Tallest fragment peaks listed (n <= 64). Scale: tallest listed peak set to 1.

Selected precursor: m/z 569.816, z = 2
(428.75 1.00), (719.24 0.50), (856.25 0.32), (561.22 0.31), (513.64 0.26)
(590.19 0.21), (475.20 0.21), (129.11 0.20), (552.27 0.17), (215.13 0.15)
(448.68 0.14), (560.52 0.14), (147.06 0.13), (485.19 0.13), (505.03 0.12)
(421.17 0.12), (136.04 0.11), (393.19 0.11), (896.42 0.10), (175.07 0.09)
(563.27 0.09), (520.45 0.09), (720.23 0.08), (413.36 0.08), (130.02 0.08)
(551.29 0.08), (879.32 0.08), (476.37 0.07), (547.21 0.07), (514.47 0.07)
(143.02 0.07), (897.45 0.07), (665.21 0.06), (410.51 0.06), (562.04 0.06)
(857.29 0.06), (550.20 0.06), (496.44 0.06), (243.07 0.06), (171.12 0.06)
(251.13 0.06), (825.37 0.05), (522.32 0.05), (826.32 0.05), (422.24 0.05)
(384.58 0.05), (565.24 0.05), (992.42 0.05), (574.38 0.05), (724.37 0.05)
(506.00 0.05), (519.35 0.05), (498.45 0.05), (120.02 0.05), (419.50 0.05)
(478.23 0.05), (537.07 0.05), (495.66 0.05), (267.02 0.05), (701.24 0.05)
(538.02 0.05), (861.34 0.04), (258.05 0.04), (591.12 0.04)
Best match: ELAGH(cam)VTNLK
Confidence: 0.90
PTMs: carbamidomethylation on H5
Explained intensity: 24%
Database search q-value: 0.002
Protein match: Ferritin (A0A913XC47)
Organism: Exaiptasia diaphana
Measured neutral mass: 1137.617 Da
Order taken from the database: E1-L2, G4-H5, T7-L9
Peak assignments: 147.06 (y1) | 475.20 (y4) | 574.38 (y5) | 825.37 (y7) | 413.36 (y7^2+) | 896.42 (y8) | 448.68 (y8^2+) | 565.24 (b5) | 129.11 (y1-18) | 547.21 (b5-18) | 861.34 (b8-18) | 215.13 (a2) | 561.22 (precursor-18^2+) | 476.37 (y4 M+1) | 897.45 (y8 M+1)

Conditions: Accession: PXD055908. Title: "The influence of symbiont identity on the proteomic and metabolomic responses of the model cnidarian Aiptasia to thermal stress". Source organism: Exaiptasia diaphana. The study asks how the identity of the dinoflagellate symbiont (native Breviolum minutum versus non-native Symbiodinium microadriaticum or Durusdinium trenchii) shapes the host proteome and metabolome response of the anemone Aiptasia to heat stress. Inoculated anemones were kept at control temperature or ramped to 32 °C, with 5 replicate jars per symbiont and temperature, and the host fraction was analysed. Sample conditions: material: host tissue fraction (symbionts removed). Enzyme: trypsin. Tandem mass spectra were obtained on Orbitrap Fusion Lumos by means of HCD fragmentation. The fragment scans are low resolution (about ±0.5 m/z).